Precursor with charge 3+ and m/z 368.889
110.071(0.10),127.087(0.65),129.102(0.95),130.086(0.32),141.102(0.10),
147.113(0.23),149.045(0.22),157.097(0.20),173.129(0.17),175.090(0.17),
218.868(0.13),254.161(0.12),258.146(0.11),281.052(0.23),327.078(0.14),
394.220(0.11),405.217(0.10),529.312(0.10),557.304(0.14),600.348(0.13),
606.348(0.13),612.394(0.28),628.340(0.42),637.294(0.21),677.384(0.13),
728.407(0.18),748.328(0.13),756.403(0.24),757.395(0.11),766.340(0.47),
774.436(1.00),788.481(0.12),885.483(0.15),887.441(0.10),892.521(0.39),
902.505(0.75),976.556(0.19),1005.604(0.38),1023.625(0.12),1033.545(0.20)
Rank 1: KTSGFRPIAK
Assignment confidence: confident, 99%
Other candidates: nothing close
Elemental formula: C50H85N15O13; Theoretical neutral mass: 1103.6451 Da; Matched intensity: 33%; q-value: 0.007; From protein: Plakophilin-3 (PKP3, Q9Y446); Protein positions: 102-111
Fragment assignments: 147.11 -> y1, 788.48 -> y7, 976.56 -> y9, 677.38 -> b6, 774.44 -> b7, 129.10 -> y1-H2O, 130.09 -> y1-NH3, 756.40 -> b7-H2O, 757.40 -> b7-NH3

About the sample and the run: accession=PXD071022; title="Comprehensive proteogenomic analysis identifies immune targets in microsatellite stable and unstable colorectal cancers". Source species: Homo sapiens. HLA class I immunopeptidomics of primary colorectal tumours was combined with matched RNA-seq. The aim was to find tumour-associated and aberrantly expressed tumour-specific antigens, and to test whether microsatellite-stable tumours are antigen poor compared with microsatellite-unstable ones. Each tumour gave one immunoprecipitation, injected twice. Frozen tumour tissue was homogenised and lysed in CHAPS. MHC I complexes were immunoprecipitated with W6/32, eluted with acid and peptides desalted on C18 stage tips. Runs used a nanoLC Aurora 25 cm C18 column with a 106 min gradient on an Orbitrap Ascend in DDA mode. Sample conditions: material: primary tumor tissue (colon); clinical group: colorectal adenocarcinoma; extract: HLA class I peptides (W6/32 immunoprecipitation). Which protease was used? None; the peptides were measured undigested. Spectra from Orbitrap Ascend.